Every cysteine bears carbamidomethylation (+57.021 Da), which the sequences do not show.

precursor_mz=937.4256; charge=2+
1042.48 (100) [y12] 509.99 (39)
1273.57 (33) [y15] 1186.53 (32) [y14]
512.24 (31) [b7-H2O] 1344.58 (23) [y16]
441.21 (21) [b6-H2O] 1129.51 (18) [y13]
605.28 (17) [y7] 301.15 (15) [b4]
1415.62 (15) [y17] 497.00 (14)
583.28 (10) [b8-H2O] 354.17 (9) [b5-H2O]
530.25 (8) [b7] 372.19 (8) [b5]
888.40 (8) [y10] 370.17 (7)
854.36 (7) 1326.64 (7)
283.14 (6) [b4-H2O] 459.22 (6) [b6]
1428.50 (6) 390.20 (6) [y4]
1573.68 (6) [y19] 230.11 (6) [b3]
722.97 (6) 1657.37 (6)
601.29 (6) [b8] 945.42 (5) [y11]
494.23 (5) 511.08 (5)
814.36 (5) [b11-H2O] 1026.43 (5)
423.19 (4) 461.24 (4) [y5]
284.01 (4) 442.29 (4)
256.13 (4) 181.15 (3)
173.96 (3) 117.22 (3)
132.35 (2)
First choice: SAAAASAASGSPGPGEGSAGGEK (confident)
Elemental formula: C74H120N24O33 | Calculated monoisotopic mass: 1872.8450 Da | Error: -4.4 ppm | Cleavages seen: 14 of 22

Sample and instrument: Sampled organism(s): Homo sapiens. Tandem mass spectra were obtained by HCD.